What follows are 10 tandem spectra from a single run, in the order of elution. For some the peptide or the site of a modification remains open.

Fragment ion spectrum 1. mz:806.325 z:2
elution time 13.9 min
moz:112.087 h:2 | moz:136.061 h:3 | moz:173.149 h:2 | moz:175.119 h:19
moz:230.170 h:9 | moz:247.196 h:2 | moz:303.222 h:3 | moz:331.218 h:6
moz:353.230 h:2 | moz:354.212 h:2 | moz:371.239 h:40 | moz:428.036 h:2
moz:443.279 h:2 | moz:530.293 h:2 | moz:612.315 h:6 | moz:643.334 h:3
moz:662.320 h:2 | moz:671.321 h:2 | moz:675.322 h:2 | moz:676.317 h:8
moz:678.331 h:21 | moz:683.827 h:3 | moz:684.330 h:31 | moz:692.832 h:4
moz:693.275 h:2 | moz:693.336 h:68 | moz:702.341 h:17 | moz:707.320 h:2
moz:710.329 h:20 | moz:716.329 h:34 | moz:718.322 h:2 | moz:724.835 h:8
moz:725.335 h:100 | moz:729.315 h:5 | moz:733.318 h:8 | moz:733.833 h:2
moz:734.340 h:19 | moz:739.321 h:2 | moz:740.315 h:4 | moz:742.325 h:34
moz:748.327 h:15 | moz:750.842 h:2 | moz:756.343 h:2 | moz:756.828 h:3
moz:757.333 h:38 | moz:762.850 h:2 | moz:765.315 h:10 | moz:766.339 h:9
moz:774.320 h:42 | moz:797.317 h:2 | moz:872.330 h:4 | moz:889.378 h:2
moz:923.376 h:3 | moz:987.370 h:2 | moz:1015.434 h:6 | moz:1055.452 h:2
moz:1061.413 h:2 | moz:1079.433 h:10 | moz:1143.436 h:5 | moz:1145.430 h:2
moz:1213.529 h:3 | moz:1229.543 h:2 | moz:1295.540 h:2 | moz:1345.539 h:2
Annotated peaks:
ion	m/z
prec-64^2	774.320
y3	371.239
prec-98^2	757.333
y1	175.119
intact tag	230.170
b4-64	676.317
b1	331.218
b8-98	1143.436
b4	740.315
y7	872.330
a1	303.222
b6-64	923.376
b6	987.370
prec-18^2	797.317
imm R-17	112.087
y8-98	889.378
y3-17	354.212
y3-18	353.230
Matches:
- [+229.1629]-TM[+15.9949]M[+15.9949]DSC[+57.0215]SS[+79.9663]PVR | strong
- [+229.1629]-TM[+15.9949]M[+15.9949]DS[+79.9663]C[+57.0215]SSPVR | very weak
- [+229.1629]-TM[+15.9949]M[+15.9949]DSC[+57.0215]S[+79.9663]SPVR | very weak
Same sequence; the site is what is uncertain.
Elemental formula: C56[13C]4H104N16[15N]O26PS3; Calculated mass: 1610.6343 Da; Cleavages seen: 5 of 10

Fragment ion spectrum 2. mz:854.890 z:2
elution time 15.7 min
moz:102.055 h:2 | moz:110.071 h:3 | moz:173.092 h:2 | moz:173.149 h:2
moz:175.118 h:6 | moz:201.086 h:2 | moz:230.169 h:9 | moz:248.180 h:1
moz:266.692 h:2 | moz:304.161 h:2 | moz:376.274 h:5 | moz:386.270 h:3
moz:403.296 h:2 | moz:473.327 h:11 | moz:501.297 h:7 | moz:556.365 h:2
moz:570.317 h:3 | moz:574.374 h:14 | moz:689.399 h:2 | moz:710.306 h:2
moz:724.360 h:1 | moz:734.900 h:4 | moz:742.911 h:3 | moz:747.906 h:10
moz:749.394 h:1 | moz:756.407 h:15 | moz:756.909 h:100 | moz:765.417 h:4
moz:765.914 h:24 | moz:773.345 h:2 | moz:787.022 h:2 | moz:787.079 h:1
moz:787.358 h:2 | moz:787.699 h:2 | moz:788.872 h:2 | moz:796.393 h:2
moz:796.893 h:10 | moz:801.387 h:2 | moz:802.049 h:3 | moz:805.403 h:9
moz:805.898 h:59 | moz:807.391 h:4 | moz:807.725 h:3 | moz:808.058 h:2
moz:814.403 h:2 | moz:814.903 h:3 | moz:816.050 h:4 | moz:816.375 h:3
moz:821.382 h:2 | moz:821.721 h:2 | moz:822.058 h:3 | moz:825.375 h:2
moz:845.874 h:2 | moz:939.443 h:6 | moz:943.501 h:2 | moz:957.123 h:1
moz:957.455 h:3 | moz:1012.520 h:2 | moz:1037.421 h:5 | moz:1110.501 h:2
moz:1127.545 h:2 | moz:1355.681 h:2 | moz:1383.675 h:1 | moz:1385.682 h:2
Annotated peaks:
ion	m/z
prec-98^2	805.898
y3	574.374
y2	473.327
intact tag	230.169
b2	501.297
y1	376.274
b7-98	1037.421
b1	386.270
b3-98	570.317
y3-18	556.365
y8-98	1110.501
y7-98	943.501
y4	689.399
prec-18^2	845.874
Matches:
- [+229.1629]-RDS[+79.9663]NAS[+79.9663]DTPK[+229.1629] | very strong
Elemental formula: C58[13C]8H113N17[15N]2O29P2; Calculated mass: 1707.7636 Da; Cleavages seen: 6 of 9

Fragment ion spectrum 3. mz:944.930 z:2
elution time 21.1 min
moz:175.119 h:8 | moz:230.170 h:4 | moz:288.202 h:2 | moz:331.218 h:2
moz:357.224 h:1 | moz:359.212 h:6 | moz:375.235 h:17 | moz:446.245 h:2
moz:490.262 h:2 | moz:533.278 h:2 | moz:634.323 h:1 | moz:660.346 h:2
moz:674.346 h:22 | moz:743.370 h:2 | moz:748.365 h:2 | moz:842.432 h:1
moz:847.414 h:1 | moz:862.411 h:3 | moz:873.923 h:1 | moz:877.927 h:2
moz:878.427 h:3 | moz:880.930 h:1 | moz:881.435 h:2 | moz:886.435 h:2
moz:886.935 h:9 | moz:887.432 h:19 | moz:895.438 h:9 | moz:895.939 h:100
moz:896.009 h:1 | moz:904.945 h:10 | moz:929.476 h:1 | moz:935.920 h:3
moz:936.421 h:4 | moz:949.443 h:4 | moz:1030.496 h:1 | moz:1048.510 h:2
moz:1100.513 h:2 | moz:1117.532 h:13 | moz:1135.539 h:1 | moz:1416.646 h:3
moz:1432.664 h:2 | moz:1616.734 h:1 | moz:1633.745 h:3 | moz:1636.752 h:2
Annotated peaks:
ion	m/z
prec-98^2	895.939
y6	674.346
y3	375.235
b9-98	1117.532
y1	175.119
b1	359.212
intact tag	230.170
b7	949.443
prec-17^2	936.421
b12-98	1416.646
b6	862.411
prec-18^2	935.920
b2	446.245
y14-98	1432.664
b8	1048.510
y7-98	743.370
y4	490.262
b5	748.365
a1	331.218
y2	288.202
b3	533.278
y9-98	929.476
b4	634.323
b8-18	1030.496
y8-98	842.432
y3-18	357.224
Matches:
- [+229.1629]-ESSTNNSVS[+79.9663]PSDSLR | strong
Elemental formula: C69[13C]4H123N21[15N]O34P; Calculated mass: 1887.8414 Da; Cleavages seen: 13 of 14

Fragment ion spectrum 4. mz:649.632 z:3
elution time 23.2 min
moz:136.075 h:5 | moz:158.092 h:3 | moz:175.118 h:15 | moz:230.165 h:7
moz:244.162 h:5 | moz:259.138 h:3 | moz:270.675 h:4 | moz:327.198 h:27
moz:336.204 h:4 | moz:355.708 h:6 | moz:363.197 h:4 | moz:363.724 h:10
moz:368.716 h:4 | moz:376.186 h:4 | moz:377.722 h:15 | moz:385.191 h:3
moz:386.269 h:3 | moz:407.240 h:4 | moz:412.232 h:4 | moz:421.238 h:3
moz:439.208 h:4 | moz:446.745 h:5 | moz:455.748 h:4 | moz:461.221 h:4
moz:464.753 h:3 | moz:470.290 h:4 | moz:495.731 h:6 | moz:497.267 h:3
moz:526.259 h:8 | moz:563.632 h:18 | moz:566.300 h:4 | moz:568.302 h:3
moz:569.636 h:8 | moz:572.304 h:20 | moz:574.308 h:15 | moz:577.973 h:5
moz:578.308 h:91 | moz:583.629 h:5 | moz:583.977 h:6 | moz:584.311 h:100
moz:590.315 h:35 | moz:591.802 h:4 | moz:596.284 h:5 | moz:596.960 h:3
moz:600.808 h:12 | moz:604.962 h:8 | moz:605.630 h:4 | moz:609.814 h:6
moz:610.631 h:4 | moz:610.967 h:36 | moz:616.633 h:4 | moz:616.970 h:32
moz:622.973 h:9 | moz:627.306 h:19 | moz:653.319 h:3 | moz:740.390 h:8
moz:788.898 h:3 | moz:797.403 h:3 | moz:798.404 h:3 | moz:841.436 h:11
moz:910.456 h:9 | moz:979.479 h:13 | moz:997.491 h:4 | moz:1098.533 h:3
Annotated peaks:
ion	m/z
prec-98^3	616.970
b4-98^2	327.198
y5	627.306
b5-98^2	377.722
y1	175.118
y7	841.436
y8-98	910.456
y6	740.390
y4	526.259
b2^2	244.162
imm Y	136.075
y9-98	997.491
b6-18^2	461.221
y3	363.197
b4^2	376.186
b2-17	470.290
y1-17	158.092
y10-98	1098.533
b6-98^2	421.238
b1	386.269
y2-17	259.138
Matches:
- [+229.1629]-RTPS[+79.9663]TSS[+79.9663]TLTYSTR | weak
- [+229.1629]-RTPS[+79.9663]TS[+79.9663]STLTYSTR | very weak
- [+229.1629]-RTPS[+79.9663]TSST[+79.9663]LTYSTR | very weak
Same sequence; the site is what is uncertain.

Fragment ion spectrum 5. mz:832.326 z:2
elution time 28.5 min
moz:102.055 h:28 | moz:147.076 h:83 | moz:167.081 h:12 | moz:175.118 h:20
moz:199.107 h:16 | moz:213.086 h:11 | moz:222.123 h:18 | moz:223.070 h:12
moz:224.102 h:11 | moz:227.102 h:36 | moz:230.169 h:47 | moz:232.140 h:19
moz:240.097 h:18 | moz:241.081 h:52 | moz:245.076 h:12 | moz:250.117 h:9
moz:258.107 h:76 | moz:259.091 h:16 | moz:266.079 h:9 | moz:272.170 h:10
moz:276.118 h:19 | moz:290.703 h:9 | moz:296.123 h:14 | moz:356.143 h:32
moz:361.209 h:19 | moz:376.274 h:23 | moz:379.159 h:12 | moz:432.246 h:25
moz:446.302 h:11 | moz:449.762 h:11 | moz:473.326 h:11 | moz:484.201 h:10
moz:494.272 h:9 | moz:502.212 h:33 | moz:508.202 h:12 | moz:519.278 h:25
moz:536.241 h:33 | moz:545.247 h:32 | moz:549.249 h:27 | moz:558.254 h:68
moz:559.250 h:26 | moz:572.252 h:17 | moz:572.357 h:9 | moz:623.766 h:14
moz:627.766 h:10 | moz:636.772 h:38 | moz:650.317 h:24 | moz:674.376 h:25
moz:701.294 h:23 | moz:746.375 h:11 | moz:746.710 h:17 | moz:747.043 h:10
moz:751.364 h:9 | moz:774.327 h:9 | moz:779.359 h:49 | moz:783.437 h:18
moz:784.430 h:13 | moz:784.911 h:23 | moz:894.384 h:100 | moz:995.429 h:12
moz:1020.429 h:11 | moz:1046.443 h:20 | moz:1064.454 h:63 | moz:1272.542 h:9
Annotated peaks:
ion	m/z
b6	894.384
y1	147.076
y2-18	258.107
b8-98	1064.454
b5	779.359
intact tag	230.169
y4	502.212
internal-PEE	356.143
imm E	102.055
b2	432.246
b3	519.278
b4	650.317
y2	276.118
b1	361.209
y2-17	259.091
b7	995.429
y4-18	484.201
a5	751.364
Matches:
- [+229.1629]-MASMEDTS[+79.9663]PEEQ | very strong
Elemental formula: C60[13C]4H104N14[15N]O30PS2; Calculated mass: 1662.6357 Da; Cleavages seen: 10 of 11

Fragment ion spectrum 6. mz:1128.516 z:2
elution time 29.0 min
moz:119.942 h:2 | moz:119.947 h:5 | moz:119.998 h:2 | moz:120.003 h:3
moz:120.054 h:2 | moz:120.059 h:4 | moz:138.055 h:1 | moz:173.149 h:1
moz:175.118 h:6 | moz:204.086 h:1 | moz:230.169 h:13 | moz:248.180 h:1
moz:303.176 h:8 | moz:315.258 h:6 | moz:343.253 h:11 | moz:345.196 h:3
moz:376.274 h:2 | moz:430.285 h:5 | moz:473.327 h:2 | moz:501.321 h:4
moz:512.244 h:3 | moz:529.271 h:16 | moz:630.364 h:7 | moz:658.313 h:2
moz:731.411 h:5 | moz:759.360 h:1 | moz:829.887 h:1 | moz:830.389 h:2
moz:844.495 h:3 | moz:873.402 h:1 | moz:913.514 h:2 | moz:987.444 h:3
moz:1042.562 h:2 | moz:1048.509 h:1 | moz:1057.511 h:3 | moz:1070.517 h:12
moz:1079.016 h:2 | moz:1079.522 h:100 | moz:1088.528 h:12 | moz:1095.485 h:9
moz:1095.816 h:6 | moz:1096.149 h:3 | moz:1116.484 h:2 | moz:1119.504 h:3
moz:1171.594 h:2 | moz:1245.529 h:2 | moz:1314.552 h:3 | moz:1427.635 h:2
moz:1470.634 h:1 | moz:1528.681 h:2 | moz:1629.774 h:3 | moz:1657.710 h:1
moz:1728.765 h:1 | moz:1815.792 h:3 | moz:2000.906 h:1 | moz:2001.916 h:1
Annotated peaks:
ion	m/z
prec-98^2	1079.522
y5	529.271
intact tag	230.169
b1	343.253
y3	303.176
b4	630.364
a1	315.258
y1	175.118
b2	430.285
b5	731.411
b3	501.321
y17-98	1815.792
b13-98	1629.774
y9	987.444
prec-18^2	1119.504
y5-17	512.244
b6	844.495
y12-98	1314.552
b7-98	913.514
y11	1245.529
y14-98	1528.681
y10	1116.484
a3	473.327
b8-98	1042.562
y13-98	1427.635
y6	658.313
b9-98	1171.594
y16-98	1728.765
y8	873.402
y7	759.360
y15-98	1657.710
Matches:
- [+229.1629]-ISAETLS[+79.9663]EENNTEPEGAR | very strong
Elemental formula: C86[13C]4H148N24[15N]O40P; Calculated mass: 2255.0158 Da; Cleavages seen: 15 of 17

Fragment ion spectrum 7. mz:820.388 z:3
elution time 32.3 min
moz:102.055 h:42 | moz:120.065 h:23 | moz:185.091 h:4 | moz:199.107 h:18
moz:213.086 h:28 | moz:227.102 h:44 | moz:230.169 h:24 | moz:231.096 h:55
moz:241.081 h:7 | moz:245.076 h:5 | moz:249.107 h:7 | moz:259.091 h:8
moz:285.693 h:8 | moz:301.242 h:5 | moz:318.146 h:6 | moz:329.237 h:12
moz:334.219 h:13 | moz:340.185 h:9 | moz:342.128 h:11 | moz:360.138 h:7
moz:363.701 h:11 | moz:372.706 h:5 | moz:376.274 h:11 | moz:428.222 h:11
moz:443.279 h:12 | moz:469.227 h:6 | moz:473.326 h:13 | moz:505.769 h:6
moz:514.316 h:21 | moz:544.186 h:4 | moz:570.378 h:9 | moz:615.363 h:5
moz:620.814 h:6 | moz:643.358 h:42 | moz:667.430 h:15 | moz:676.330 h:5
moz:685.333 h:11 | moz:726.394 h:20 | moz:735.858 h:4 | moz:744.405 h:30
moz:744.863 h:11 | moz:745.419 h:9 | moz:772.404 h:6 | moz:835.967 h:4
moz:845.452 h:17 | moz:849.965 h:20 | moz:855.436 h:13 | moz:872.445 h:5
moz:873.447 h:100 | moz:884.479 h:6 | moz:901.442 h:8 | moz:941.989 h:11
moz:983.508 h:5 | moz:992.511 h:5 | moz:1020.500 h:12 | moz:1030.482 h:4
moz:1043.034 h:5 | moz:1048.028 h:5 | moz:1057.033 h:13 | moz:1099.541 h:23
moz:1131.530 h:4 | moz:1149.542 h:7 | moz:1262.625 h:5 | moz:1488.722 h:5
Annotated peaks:
ion	m/z
b6	873.447
y2-18	231.096
internal-EP	227.102
y1-18	102.055
b4	643.358
b5	744.405
intact tag	230.169
b8	1099.541
y1	120.065
b3	514.316
b11^2	849.965
b5-18	726.394
internal-EP-28	199.107
a6	845.452
b15-98^2	1057.033
b6-18	855.436
y7-98	1020.500
b1	329.237
b2	443.279
b13-98^2	941.989
y11-98^2	744.863
internal-PEL	340.185
internal-EE	259.091
y2	249.107
y8-98	1149.542
y3-18	360.138
internal-EE-18	241.081
internal-EPEL	469.227
b12-98^2	884.479
y9-98	1262.625
y11-98	1488.722
b14-98^2	992.511
a4	615.363
a1	301.242
Matches:
- [+229.1629]-VNAETEPELEK[+229.1629]S[+79.9663]DTEET | very strong
Elemental formula: C94[13C]8H166N21[15N]2O44P; Calculated mass: 2458.1406 Da; Cleavages seen: 10 of 16

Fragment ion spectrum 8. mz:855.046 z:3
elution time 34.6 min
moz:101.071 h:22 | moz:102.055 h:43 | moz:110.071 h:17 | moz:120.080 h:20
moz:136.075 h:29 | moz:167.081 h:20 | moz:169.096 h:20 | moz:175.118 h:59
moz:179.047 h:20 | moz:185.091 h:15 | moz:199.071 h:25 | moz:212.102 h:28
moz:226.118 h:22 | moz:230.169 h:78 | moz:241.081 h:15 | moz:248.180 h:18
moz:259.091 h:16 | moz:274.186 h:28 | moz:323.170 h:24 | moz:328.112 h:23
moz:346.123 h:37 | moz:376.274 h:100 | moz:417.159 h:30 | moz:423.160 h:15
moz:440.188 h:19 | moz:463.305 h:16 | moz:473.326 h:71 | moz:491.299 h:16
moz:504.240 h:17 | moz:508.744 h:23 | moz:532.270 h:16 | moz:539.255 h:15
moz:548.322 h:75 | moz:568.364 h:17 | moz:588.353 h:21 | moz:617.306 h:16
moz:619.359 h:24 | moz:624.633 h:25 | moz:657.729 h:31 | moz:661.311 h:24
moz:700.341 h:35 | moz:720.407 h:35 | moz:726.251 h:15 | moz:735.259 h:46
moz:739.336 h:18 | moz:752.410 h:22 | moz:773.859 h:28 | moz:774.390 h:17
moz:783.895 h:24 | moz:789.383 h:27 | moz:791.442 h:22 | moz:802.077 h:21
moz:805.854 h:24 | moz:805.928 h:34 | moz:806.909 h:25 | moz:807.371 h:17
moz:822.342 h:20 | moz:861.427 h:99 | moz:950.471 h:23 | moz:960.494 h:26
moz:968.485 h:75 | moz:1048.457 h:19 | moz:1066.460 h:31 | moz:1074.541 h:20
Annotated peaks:
ion	m/z
y7	861.427
intact tag	230.169
y1	175.118
imm E	102.055
y12^2	700.341
b7-98	1066.460
y2	274.186
y8	960.494
y5	661.311
y9	1074.541
y6	774.390
b3-98	568.364
y4	532.270
Matches:
- [+42.0106]-S[+79.9663]VK[+229.1629]S[+79.9663]DSEPNNNVSLEEEVR | weak
- [+42.0106]-S[+79.9663]VK[+229.1629]SDS[+79.9663]EPNNNVSLEEEVR | very weak
- [+42.0106]-SVK[+229.1629]S[+79.9663]DS[+79.9663]EPNNNVSLEEEVR | very weak
Same sequence; the site is what is uncertain.

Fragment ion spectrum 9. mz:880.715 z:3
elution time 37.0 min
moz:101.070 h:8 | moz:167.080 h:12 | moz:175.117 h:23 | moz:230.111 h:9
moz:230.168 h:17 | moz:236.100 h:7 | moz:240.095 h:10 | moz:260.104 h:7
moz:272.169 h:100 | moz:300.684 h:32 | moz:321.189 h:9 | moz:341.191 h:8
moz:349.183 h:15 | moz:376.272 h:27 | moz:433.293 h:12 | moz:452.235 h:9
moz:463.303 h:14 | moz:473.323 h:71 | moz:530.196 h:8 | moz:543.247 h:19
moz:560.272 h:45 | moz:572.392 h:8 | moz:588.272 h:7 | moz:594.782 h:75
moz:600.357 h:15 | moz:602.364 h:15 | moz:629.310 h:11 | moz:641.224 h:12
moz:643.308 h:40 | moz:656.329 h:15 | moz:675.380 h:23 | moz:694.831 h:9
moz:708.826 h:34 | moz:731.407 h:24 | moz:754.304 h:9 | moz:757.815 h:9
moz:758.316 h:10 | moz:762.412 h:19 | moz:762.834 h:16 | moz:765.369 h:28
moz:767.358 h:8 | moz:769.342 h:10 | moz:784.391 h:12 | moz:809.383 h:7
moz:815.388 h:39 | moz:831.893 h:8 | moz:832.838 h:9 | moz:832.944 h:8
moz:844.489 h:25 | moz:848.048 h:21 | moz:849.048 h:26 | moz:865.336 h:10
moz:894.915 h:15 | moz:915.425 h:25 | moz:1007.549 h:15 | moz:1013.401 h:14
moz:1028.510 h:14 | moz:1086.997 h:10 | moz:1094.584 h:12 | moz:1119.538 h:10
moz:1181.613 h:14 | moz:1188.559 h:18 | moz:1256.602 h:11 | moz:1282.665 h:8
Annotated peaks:
ion	m/z
y2	272.169
b9-98^2	594.782
b8^2	560.272
b10-98^2	643.308
b11-98^2	708.826
b3^2	300.684
b12-98^2	765.369
y8-98	915.425
y1	175.117
prec-98^3	848.048
y5-98	543.247
b9-98	1188.559
intact tag	230.168
b14-98^2	894.915
b3	600.357
y6-98	656.329
y9-98	1028.510
y8	1013.401
y7-98	784.391
y5	641.224
y11-98	1256.602
b8	1119.538
y7-17	865.336
b11^2 isotope	758.316
b6^2	452.235
y6	754.304
b11^2	757.815
y3-98	341.191
imm Q	101.070
internal-MQ	260.104
Matches:
- [+229.1629]-RVDSSETDS[+79.9663]PMLMQISDS[+79.9663]PR | very strong
Elemental formula: C98[13C]4H173N28[15N]O44P2S2; Calculated mass: 2639.1212 Da; Cleavages seen: 9 of 19

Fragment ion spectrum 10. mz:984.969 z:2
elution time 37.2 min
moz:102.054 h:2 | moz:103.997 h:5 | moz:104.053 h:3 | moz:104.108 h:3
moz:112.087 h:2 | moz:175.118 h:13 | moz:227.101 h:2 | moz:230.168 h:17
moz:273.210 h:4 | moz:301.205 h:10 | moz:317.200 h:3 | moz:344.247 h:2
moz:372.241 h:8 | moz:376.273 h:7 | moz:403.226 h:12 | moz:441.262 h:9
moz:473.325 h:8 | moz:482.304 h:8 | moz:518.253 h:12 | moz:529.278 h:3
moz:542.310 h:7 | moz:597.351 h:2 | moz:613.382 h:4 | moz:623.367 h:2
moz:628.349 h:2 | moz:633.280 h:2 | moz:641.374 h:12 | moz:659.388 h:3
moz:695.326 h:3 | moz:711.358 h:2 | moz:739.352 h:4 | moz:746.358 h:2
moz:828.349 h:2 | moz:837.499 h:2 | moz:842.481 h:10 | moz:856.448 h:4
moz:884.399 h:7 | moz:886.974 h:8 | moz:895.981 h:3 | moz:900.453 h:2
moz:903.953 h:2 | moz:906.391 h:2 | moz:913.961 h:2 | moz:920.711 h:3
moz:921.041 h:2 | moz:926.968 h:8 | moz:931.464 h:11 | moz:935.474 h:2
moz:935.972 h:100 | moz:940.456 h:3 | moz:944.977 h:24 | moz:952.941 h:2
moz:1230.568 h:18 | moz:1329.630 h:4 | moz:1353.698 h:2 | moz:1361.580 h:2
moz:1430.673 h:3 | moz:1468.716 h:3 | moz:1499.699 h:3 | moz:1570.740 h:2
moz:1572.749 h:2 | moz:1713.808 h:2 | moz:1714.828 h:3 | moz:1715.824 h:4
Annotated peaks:
ion	m/z
prec-98^2	935.972
y10	1230.568
intact tag	230.168
y1	175.118
y4	518.253
b5-98	641.374
y3	403.226
b1	301.205
b3-98	441.262
b2	372.241
b4-98	542.310
a1	273.210
b5	739.352
y11	1329.630
y12	1430.673
y13-98	1499.699
b12-98	1468.716
imm E	102.054
b11-98	1353.698
a5	711.358
y7	906.391
a2	344.247
b7-98	837.499
b7	935.474
y6	746.358
y5	633.280
imm R-17	112.087
y14-98	1570.740
Matches:
- [+229.1629]-AAS[+79.9663]TVPVQC[+57.0215]LDDVER | very strong
Elemental formula: C76[13C]4H135N21[15N]O31PS; Calculated mass: 1967.9226 Da; Cleavages seen: 12 of 14

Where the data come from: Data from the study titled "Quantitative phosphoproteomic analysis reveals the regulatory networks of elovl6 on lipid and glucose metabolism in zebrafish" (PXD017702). The sample was taken from Danio rerio. Liver lysis in 8 M urea, trypsin digestion, TMT labelling and pooling, high-pH reverse-phase fractionation into 6 fractions, IMAC phosphopeptide enrichment; nanoLC (EASY-nLC 1000) Q Exactive Plus DDA, HCD. Sample conditions: material: liver; extract: IMAC phosphopeptide enrichment; tmt mix: wild type and elovl6 knockout livers. Digestion protease: trypsin. Measured on Q Exactive Plus (HCD).